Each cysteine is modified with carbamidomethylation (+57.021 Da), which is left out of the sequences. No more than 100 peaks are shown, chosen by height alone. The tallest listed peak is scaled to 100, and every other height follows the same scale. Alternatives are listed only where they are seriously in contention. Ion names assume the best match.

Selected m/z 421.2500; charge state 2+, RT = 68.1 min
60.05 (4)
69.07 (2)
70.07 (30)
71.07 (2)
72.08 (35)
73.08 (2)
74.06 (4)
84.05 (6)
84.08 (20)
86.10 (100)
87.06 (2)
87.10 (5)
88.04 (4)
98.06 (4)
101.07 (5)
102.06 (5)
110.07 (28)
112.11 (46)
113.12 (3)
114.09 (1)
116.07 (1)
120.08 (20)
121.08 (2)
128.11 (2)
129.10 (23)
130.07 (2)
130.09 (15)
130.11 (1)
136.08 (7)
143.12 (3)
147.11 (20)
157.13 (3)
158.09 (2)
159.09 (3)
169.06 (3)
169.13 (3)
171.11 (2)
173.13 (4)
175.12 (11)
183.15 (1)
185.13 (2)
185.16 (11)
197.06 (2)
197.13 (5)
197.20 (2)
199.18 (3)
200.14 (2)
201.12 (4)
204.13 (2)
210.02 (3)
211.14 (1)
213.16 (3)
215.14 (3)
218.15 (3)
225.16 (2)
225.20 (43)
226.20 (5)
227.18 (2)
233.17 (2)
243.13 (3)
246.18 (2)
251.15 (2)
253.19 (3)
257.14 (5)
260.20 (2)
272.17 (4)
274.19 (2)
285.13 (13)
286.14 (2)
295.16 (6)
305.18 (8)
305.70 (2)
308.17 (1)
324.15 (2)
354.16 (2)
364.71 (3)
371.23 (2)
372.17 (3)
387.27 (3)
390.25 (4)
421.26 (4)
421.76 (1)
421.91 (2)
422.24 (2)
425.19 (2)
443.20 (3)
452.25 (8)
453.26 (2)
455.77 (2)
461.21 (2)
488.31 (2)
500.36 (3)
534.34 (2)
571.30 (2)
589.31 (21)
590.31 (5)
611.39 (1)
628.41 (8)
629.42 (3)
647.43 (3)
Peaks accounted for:
* 147.11 = y1 +K
* 218.15 = y2 +A
* 305.18 = y3 +S
* 452.25 = y4 +F
* 589.31 = y5 +H
* 295.16 = y5^2
* 253.19 = b2 +[Delta:H(2)C(2)]-LI
* 390.25 = b3 +H
* 129.10 = y1-H2O
* 130.09 = y1-NH3
* 200.14 = y2-H2O
* 201.12 = y2-NH3
* 571.30 = y5-H2O
* 112.11 = a1
* 225.20 = a2
* 251.15 = int. IH
* 257.14 = int. HF-CO
* 285.13 = int. HF
* 354.16 = int. HFS-H2O
* 372.17 = int. HFS
* 443.20 = int. HFSA
* 60.05 = imm(S)
* 84.08 = imm(K-NH3)
* 86.10 = imm(L/I)
* 110.07 = imm(H)
* 120.08 = imm(F)
* 87.10 = imm(L/I) M+1
* 113.12 = a1 M+1
* 121.08 = imm(F) M+1
* 130.11 = y1-H2O M+1
* 226.20 = a2 M+1
* 286.14 = int. HF M+1
* 453.26 = y4 M+1
* 590.31 = y5 M+1
Suggested sequence: [Delta:H(2)C(2)]-LIHFSAK
ID confidence: favoured
Measured neutral mass: 840.485 Da

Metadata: The material is from Homo sapiens. Proteins were digested with trypsin. The spectra come from Q Exactive Plus, and fragmentation was by HCD.